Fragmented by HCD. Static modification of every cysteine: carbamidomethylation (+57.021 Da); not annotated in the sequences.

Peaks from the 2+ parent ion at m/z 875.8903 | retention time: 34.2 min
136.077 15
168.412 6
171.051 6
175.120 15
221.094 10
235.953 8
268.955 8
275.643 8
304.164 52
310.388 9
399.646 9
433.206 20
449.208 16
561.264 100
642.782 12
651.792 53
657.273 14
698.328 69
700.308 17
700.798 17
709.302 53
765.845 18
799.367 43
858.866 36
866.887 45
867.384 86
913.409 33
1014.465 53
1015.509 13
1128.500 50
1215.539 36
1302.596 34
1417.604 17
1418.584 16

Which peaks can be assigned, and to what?
175.12: y1; 304.16: y2; 433.21: y3; 561.26: y5; 698.33: y6; 799.37: y7; 913.41: y8; 1014.47: y9; 1128.50: y10; 1215.54: y11; 651.79: y12^2+; 1417.60: y13; 709.30: y13^2+; 765.85: y14^2+; 221.09: b2; 449.21: b4; 642.78: y12-H2O^2+; 700.31: y13-H2O^2+; 700.80: y13-NH3^2+; 866.89: p-H2O^2+; 867.38: p-NH3^2+; 136.08: immonium Y

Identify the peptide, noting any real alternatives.
  YGIDSSNTNTHGAEER [0.99]